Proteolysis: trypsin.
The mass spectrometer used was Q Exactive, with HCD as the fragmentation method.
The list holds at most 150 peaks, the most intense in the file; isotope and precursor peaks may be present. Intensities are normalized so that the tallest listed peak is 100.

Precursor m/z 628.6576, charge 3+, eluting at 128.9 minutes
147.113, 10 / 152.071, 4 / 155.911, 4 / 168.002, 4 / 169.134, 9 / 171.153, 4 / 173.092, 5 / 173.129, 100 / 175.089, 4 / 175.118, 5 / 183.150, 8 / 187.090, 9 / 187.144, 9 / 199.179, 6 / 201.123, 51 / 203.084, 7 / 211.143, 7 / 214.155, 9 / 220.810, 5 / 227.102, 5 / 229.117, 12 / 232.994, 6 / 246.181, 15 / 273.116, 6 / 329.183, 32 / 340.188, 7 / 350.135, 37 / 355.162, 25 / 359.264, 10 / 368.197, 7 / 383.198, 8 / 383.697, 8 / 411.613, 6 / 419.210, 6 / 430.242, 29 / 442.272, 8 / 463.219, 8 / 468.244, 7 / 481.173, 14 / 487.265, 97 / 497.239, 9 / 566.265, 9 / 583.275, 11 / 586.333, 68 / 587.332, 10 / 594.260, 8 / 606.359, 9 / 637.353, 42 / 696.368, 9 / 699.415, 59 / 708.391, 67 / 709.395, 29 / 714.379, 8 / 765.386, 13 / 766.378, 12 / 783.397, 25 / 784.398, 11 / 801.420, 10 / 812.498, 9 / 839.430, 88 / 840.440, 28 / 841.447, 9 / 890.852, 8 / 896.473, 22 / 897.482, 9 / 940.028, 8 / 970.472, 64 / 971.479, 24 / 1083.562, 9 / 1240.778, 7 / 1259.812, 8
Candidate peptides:
1) TVQIGNTSLMMAYDLVK	99%
Modified residues: none; Chemical formula: C82H138N20O26S2; Monoisotopic mass: 1882.9533 Da; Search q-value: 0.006; Protein: 4Fe-4S ferredoxin (A3207_03400, A0A8J8PBC4); Location: 366-382; Precursor neutral mass: 1882.951 Da; Stretches of unproven order: T1-V2, G5-T7, Y13-D14
Peak annotations:
m/z 173.129: a2
m/z 839.430: y7
m/z 708.391: y6
m/z 970.472: y8
m/z 201.123: b2
m/z 637.353: y5
m/z 350.135: internal AYD
m/z 329.183: b3
m/z 709.395: y6 13C
m/z 840.440: y7 13C
m/z 783.397: b8-18
m/z 971.479: y8 13C
m/z 896.473: b9-18
m/z 246.181: y2
m/z 481.173: internal MAYD
m/z 229.117: internal DL
m/z 784.398: b8-18 13C
m/z 359.264: y3
m/z 147.113: y1
m/z 801.420: b8
m/z 897.482: b9-18 13C
m/z 841.447: y7 13C2
m/z 1083.562: y9
m/z 696.368: b7-18
m/z 442.272: b4
m/z 714.379: b7
m/z 463.219: internal AYDL
m/z 203.084: internal MA
m/z 175.089: internal MA-28